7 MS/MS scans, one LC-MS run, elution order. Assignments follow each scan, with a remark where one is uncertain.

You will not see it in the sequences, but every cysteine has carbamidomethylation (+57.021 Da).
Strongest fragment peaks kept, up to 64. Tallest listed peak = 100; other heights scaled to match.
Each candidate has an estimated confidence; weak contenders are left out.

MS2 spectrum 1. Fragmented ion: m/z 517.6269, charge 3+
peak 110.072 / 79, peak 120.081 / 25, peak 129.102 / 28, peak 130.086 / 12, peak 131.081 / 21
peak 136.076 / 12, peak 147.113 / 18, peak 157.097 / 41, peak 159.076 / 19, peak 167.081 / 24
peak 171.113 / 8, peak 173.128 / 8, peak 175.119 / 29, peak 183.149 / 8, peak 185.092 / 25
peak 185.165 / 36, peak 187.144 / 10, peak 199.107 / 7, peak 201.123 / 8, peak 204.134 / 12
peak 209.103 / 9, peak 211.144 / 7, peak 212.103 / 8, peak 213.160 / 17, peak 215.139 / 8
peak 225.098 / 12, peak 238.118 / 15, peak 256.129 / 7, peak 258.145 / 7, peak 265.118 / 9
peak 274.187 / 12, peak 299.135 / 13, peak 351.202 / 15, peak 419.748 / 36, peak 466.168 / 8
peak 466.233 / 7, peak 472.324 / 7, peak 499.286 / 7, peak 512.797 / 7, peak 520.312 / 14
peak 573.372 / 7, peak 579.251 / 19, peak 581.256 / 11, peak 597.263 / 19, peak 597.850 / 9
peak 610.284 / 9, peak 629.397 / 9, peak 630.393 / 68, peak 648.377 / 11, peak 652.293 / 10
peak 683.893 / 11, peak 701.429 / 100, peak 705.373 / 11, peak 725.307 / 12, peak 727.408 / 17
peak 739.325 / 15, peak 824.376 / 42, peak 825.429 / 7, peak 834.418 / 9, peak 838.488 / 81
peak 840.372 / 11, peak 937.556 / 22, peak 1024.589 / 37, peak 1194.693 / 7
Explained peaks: none
Potential peptides: unidentified
Measured neutral mass: 1549.859 Da

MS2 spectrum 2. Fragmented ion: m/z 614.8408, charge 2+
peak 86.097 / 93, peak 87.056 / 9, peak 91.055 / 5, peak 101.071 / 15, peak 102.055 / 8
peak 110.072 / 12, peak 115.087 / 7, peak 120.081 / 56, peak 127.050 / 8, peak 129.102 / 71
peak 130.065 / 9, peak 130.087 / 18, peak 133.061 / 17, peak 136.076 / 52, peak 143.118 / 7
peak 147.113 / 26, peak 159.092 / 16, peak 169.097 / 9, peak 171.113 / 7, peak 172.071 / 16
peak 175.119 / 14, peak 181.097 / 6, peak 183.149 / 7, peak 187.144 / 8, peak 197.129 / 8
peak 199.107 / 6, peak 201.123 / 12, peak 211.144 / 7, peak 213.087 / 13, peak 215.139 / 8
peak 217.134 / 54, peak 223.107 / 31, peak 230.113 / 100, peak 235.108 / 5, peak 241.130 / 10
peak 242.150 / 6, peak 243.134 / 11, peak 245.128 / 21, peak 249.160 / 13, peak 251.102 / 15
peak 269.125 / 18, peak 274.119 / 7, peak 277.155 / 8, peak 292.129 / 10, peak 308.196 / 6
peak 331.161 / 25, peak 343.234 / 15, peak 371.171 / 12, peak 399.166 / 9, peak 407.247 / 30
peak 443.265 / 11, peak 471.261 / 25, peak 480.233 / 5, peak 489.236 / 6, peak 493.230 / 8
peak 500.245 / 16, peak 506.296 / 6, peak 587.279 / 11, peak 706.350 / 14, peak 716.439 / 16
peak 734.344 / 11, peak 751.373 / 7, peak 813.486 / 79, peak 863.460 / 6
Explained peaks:
147.113	y1 +K
343.234	y3 +PV
506.296	y4 +Y
716.439	y6 +PL
813.486	y7 +P
407.247	y7++
172.071	b2 +GN
269.125	b3 +P
129.102	y1-H2O
130.087	y1-NH3
399.166	b4-NH3
706.350	b7-NH3
241.130	a3
308.196	internal PPL
471.261	internal PPLY
86.097	immonium L/I
87.056	immonium N
120.081	immonium F
136.076	immonium Y
Potential peptides:
1. GNPFPPLYPVK (prob. 95%)
Mods: none
Calculated monoisotopic mass: 1227.6652 Da
Intensity explained: 48%
Source protein: Large ribosomal subunit protein bL17m (mrpl17, A0A8C4DDF5)
Protein positions: 128-138
Measured neutral mass: 1227.667 Da

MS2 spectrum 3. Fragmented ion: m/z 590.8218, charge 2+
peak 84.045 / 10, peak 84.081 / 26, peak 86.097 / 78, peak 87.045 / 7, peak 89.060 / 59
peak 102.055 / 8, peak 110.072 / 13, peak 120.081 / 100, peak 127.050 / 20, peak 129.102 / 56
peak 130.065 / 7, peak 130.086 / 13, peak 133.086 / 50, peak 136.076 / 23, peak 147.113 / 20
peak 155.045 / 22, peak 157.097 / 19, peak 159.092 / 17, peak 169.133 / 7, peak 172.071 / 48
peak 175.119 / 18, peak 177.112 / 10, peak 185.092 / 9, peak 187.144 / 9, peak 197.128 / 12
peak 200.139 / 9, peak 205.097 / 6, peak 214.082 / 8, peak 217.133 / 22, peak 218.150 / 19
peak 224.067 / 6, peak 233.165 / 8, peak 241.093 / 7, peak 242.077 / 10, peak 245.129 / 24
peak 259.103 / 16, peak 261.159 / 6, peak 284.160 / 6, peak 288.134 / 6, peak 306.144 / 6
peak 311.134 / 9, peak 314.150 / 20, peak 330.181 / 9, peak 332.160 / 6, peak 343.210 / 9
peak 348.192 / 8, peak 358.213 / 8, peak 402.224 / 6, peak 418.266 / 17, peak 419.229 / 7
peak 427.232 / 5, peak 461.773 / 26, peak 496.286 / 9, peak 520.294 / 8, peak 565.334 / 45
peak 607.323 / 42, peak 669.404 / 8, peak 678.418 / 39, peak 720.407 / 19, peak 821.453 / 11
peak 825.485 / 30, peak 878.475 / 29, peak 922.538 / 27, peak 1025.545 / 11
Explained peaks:
147.113	y1 +K
218.150	y2 +A
419.229	y5 +SGG
245.129	b2 +ML
332.160	b3 +S
129.102	y1-H2O
130.086	y1-NH3
200.139	y2-H2O
314.150	b3-H2O
427.232	b4-H2O
217.133	a2
330.181	internal SIF-H2O
348.192	internal SIF
84.081	immonium K-NH3
86.097	immonium L/I
120.081	immonium F
Potential peptides:
1. MLSIFGLSGGAK (prob. 55%)
Measured neutral mass: 1179.629 Da

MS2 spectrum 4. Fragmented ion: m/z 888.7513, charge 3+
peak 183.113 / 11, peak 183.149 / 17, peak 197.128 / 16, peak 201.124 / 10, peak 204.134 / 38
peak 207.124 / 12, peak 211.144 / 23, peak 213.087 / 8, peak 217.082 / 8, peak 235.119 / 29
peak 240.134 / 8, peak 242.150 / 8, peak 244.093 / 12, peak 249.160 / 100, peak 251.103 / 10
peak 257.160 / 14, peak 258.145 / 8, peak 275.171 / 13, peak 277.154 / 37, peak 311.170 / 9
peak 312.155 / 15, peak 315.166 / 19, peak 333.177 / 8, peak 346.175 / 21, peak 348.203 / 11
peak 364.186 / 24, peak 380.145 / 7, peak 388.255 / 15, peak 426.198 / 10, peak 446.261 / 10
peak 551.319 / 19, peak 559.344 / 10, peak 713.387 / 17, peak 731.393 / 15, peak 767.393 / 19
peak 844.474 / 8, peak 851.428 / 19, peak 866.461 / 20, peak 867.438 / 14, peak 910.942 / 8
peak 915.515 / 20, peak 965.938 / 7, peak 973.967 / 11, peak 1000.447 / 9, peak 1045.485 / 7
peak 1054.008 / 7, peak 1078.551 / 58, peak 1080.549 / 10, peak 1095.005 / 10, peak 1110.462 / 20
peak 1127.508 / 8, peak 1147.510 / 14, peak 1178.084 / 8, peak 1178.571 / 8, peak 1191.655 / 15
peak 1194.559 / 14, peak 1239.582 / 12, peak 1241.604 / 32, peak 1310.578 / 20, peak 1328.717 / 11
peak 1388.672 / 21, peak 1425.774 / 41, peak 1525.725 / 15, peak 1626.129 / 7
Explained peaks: none
Potential peptides: no confident match
Measured neutral mass: 2663.232 Da

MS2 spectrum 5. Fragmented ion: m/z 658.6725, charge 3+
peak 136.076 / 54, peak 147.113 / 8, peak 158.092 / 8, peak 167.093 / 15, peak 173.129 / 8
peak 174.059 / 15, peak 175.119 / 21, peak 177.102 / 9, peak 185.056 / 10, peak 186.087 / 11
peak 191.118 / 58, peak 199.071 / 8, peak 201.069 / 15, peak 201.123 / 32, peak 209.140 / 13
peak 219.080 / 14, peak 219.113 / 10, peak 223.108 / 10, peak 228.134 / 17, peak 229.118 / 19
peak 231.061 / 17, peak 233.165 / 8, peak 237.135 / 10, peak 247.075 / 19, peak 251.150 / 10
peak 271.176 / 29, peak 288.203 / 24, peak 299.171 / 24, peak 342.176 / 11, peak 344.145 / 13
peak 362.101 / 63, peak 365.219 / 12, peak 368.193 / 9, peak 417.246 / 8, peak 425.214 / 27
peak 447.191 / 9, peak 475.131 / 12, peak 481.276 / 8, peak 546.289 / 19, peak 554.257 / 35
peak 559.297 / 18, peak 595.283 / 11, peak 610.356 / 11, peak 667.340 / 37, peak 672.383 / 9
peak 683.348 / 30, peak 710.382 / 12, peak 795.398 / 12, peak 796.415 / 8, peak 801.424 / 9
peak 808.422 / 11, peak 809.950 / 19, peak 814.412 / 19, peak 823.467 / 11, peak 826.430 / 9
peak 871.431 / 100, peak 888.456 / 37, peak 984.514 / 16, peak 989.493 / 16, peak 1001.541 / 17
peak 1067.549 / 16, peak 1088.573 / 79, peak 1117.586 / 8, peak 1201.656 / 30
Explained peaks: none
Potential peptides: no reliable match
Measured neutral mass: 1972.996 Da

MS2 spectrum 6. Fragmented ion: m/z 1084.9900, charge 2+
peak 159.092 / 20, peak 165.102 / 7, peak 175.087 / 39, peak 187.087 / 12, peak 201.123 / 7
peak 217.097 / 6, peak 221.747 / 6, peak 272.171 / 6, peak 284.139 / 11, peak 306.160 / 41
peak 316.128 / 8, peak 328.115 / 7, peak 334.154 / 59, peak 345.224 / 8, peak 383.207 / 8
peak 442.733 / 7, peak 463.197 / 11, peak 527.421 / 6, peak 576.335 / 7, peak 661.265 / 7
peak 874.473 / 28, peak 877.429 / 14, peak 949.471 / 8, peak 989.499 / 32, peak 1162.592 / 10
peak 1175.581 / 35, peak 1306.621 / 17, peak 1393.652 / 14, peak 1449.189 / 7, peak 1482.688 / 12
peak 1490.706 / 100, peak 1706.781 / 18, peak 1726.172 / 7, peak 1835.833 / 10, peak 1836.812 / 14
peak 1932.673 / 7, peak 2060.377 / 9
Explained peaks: none
Potential peptides: unknown
Measured neutral mass: 2167.965 Da

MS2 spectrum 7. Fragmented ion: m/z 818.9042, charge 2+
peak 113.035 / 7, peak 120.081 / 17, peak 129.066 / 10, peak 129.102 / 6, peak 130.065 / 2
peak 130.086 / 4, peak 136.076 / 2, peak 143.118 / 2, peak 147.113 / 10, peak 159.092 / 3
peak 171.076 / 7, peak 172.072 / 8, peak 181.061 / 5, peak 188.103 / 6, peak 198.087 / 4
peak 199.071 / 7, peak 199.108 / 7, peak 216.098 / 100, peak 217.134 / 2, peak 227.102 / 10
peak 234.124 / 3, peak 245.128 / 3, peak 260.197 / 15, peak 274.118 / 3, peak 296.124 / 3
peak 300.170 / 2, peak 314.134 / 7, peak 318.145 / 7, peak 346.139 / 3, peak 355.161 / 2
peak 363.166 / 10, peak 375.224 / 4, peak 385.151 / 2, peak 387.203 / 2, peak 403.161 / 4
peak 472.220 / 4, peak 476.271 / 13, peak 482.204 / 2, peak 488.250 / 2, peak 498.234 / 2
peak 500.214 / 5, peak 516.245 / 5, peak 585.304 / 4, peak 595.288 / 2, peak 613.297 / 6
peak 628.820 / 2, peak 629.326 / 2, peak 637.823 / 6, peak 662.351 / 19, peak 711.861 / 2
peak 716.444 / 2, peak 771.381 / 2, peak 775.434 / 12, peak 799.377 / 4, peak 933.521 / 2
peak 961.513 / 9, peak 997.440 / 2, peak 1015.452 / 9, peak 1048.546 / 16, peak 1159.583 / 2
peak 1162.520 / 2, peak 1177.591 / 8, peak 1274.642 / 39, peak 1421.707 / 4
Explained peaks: none
Potential peptides: not identified
Measured neutral mass: 1635.794 Da

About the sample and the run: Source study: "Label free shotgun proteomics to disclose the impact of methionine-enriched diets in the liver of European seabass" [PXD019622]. The specimen is from Dicentrarchus labrax. Sample conditions: material: liver; time: 85 days of feeding. Digestion of the proteins employed trypsin. Tandem mass spectra were obtained on Q Exactive.